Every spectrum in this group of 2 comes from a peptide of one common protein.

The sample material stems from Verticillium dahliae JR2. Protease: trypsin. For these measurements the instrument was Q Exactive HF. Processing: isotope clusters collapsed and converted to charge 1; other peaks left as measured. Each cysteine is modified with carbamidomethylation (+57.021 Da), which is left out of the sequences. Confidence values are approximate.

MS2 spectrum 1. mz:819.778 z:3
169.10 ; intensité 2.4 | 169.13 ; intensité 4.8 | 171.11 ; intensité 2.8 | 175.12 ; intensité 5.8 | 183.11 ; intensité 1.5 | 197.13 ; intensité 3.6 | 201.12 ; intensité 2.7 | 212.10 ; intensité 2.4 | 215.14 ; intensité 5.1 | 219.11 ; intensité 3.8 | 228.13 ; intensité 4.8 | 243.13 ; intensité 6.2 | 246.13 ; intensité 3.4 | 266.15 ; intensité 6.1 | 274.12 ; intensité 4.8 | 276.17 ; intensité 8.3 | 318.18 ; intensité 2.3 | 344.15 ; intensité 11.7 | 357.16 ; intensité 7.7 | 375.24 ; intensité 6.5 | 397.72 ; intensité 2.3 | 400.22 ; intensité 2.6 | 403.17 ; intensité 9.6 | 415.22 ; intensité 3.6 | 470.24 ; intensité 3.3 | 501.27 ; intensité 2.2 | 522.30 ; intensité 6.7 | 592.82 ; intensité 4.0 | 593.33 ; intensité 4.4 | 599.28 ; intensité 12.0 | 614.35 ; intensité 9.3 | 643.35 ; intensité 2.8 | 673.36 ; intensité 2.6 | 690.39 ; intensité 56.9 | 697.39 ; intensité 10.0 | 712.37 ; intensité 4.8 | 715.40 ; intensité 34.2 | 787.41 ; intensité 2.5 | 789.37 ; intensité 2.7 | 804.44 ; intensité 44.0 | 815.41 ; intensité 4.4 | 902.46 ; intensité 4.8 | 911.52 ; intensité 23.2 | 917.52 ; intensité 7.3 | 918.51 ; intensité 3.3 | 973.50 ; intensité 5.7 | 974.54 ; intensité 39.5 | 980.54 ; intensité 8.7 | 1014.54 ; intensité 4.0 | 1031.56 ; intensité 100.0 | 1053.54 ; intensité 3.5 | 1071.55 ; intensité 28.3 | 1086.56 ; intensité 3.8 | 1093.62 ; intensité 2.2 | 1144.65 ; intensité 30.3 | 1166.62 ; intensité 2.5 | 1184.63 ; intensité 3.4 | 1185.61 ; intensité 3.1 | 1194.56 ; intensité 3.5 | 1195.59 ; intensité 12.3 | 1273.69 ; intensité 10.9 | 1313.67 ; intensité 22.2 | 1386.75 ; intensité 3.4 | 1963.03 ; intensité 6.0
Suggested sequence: KAAETLTPVCLELGGLNPAFVTR
Confidence: confident
Annotated peaks: 169.10 = int(PA), 169.13 = int(PV-CO), 171.11 = int(LG), 175.12 = y1, 183.11 = b2-NH3, 197.13 = int(PV), 201.12 = int(VT), 212.10 = int(NP), 215.14 = int(TL), 219.11 = int(AF), 228.13 = int(LN), 243.13 = int(LE), 246.13 = int(CL-CO), 274.12 = int(CL), 276.17 = y2, 318.18 = int(AFV), 357.16 = int(PVC), 375.24 = y3, 397.72 = b8-H2O^2, 400.22 = b4, 403.17 = int(CLE), 415.22 = int(AETL), 470.24 = int(PVCL), 501.27 = b5, 522.30 = y4, 592.82 = b11^2, 593.33 = y5, 599.28 = int(PVCLE), 614.35 = b6, 690.39 = y6, 697.39 = b7-H2O, 712.37 = int(PVCLEL), 715.40 = b7, 787.41 = y7-NH3, 804.44 = y7, 911.52 = b9, 917.52 = y8, 974.54 = y9, 1014.54 = y10-NH3, 1031.56 = y10, 1053.54 = b10-H2O, 1071.55 = b10, 1144.65 = y11, 1166.62 = b11-H2O, 1184.63 = b11, 1273.69 = y12, 1313.67 = b12

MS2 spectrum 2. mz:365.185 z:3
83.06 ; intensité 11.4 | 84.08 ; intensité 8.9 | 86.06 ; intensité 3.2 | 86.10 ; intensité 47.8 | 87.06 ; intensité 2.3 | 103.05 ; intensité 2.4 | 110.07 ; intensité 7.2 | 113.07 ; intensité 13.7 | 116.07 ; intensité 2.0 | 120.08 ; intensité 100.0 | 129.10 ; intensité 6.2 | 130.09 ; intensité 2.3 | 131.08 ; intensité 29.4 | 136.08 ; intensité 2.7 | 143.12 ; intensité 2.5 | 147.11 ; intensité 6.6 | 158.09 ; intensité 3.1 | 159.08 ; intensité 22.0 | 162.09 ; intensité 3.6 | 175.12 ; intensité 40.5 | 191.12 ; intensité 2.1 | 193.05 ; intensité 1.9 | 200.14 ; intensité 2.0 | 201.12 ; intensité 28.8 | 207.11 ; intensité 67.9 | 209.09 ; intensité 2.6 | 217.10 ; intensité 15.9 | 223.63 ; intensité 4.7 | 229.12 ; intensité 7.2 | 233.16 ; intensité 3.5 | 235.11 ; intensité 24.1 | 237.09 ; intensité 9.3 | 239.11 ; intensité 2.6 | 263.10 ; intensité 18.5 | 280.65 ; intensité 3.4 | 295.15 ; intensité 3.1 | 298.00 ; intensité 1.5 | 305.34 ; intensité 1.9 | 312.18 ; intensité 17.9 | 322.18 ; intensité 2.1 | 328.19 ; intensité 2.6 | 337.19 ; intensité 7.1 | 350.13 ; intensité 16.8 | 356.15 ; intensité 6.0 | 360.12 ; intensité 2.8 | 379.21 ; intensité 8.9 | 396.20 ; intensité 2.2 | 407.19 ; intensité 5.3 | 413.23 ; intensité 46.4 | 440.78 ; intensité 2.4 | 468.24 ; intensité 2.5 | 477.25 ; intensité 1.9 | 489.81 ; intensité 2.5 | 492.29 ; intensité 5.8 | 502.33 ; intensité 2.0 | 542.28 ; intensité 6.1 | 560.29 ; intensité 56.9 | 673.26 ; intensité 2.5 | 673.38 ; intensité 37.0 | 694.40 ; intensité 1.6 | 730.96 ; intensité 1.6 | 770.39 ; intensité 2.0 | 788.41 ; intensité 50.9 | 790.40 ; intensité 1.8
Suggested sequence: ASFDLFTHR
Confidence: confident
Annotated peaks: 86.10 = imm. L/I, 110.07 = imm. H, 120.08 = imm. F, 131.08 = a2, 158.09 = y1-NH3, 159.08 = b2, 175.12 = y1, 201.12 = int(DL-CO), 207.11 = y3^2, 217.10 = int(SF-H2O), 229.12 = int(DL), 235.11 = int(SF), 239.11 = int(TH), 263.10 = int(FD), 280.65 = y4^2, 295.15 = y2-NH3, 312.18 = y2, 328.19 = y5-H2O^2, 337.19 = y5^2, 350.13 = int(SFD), 396.20 = y3-NH3, 413.23 = y3, 468.24 = y7^2, 542.28 = y4-H2O, 560.29 = y4, 673.38 = y5, 770.39 = y6-H2O, 788.41 = y6

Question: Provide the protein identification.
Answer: Aldehyde dehydrogenase (BJF96_g1493, A0A2J8DN87).

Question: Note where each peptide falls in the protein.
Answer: KAAETLTPVCLELGGLNPAFVTR (216-238), ASFDLFTHR (436-444).

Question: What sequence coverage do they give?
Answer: The coverage comes to 32 of 514 residues, or 6%.